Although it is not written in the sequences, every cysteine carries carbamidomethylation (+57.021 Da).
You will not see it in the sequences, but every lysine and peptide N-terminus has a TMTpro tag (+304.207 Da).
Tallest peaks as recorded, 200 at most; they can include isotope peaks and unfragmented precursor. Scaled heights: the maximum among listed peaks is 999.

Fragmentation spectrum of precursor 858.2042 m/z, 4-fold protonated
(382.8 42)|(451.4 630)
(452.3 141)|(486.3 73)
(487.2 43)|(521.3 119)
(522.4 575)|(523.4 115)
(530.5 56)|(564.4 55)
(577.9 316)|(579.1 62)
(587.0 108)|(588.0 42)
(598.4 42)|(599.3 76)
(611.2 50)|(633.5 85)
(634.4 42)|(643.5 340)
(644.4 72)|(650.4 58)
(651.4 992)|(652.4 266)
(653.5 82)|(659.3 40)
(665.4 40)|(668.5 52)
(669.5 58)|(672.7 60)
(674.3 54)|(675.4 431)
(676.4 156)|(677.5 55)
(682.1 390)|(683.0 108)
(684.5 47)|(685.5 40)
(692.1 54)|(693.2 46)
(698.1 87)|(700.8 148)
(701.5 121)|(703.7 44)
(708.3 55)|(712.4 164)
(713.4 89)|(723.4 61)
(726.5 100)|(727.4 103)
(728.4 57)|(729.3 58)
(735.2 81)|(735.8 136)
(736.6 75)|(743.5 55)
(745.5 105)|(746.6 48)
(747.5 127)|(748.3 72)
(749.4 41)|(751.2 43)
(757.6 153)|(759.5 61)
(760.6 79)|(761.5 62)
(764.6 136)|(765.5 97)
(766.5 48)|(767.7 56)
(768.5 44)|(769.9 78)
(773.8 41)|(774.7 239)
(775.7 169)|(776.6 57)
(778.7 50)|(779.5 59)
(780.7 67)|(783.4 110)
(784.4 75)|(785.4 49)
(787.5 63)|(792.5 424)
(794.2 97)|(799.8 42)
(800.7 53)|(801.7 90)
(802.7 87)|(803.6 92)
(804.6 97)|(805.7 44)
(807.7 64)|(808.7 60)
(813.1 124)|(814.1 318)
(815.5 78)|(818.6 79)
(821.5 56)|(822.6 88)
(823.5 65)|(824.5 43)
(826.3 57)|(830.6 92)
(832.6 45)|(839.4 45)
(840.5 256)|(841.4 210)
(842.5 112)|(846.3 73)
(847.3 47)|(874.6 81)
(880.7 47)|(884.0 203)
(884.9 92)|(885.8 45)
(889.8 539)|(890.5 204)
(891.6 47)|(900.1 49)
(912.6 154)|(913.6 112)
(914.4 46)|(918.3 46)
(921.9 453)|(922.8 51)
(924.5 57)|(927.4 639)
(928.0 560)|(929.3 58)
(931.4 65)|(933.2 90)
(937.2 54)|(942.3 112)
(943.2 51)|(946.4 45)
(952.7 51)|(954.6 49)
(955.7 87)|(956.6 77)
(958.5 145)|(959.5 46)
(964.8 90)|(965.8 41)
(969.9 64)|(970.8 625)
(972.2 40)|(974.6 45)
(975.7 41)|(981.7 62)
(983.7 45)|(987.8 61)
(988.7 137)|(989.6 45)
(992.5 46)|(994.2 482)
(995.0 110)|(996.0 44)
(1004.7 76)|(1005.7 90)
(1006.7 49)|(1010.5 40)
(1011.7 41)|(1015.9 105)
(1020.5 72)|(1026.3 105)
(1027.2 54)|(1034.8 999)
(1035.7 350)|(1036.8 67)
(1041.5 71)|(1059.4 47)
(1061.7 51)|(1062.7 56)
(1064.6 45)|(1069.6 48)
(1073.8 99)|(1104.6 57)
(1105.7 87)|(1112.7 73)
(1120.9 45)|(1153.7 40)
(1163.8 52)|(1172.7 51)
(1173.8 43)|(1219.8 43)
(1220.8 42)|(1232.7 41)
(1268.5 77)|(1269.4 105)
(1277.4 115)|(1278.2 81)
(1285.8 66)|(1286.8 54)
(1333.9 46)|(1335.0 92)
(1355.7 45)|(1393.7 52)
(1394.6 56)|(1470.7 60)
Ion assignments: [(451.4, "y1"), (452.3, "y1 isotope"), (522.4, "y2"), (523.4, "y2 isotope"), (633.5, "y8++ or y3-H2O"), (643.5, "b8++"), (651.4, "y3"), (652.4, "y3 isotope"), (675.4, "b3"), (676.4, "b3 isotope"), (682.1, "y9++"), (764.6, "y4"), (942.3, "y13++"), (958.5, "b5"), (959.5, "b5 isotope"), (970.8, "b13++"), (992.5, "y6"), (1015.9, "y14++"), (1034.8, "b14++"), (1105.7, "y7"), (1172.7, "b7"), (1173.8, "b7 isotope"), (1277.4, "b18++"), (1285.8, "b8"), (1286.8, "b8 isotope")]
Hits:
1) EQIPWTLIDFYDNQPCIDLIEAK, 0.99
PTMs: only the fixed ones
Elemental formula: C145[13C]14H243N31[15N]4O46S
Calculated mass: 3428.7823 Da
Intensity explained: 29%
Bonds covered: 15 of 22
Neutral mass: 3428.788 Da

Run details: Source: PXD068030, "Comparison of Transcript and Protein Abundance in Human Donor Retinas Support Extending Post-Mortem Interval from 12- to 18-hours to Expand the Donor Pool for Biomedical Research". The sample under study is from Homo sapiens. Enzyme used for proteolysis: trypsin. Recorded with CID fragmentation (instrument: Orbitrap Eclipse). Fragment masses are of low resolution, good to about 0.5 m/z.